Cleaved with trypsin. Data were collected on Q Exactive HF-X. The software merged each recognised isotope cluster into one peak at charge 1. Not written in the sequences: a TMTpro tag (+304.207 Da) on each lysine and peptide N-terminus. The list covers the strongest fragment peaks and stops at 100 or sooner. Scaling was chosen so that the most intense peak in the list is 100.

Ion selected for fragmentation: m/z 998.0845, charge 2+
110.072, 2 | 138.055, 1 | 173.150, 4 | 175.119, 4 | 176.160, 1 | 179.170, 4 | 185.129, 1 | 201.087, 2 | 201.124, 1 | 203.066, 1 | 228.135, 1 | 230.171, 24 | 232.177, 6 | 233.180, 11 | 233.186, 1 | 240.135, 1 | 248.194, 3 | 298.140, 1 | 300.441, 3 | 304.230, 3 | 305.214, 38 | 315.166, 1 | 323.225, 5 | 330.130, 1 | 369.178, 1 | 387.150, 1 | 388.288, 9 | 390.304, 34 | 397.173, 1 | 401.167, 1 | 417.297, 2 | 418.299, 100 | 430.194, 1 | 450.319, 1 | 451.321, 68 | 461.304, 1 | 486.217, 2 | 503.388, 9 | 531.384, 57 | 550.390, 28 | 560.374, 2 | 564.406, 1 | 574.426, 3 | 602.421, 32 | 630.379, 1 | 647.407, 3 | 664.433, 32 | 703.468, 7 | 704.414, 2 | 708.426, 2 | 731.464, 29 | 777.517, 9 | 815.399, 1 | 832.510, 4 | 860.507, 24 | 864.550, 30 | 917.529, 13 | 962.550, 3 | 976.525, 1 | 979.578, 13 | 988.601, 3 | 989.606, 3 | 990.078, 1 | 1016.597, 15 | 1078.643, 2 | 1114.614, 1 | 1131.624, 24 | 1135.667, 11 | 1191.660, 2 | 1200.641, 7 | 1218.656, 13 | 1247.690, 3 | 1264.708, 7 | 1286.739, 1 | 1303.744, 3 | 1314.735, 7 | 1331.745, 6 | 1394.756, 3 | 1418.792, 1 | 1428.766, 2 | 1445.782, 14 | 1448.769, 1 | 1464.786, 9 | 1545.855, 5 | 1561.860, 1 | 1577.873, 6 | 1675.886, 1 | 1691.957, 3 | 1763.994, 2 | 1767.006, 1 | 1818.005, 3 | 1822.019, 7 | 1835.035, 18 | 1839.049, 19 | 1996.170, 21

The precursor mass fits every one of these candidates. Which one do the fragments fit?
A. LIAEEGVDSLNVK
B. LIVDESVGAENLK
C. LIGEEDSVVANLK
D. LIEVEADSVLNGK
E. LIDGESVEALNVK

A, that is, LIAEEGVDSLNVK.

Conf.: 0.99
Interpreted peaks: 418.299: b1 | 451.321: y1 | 531.384: b2 | 305.214: whole tag | 390.304: a1 | 664.433: y3 | 602.421: b3 | 864.550: y5 | 731.464: b4 | 550.390: y2 | 1131.624: b8 | 860.507: b5 | 1016.597: b7 | 1445.782: b11 | 1218.656: b9 | 979.578: y6 | 917.529: b6 | 1135.667: y8 | 1464.786: y11 | 777.517: y4 | 503.388: a2 | 1200.641: b9-H2O | 1264.708: y9 | 703.468: a4 | 1577.873: y12 | 1331.745: b10 | 832.510: a5 | 989.606: a7 13C | 988.601: a7 | 647.407: y3-NH3 | 962.550: y6-NH3 | 574.426: a3 | 1303.744: a10 | 1247.690: y9-NH3 | 1428.766: b11-NH3 | 201.087: internal-AE | 1078.643: y7 | 315.166: internal-SLN | 430.194: internal-DSLN | 203.066: internal-DS | 401.167: internal-EGVD | 387.150: internal-AEEG | 330.130: internal-AEE | 201.124: internal-SL | 185.129: internal-IA | 228.135: internal-LN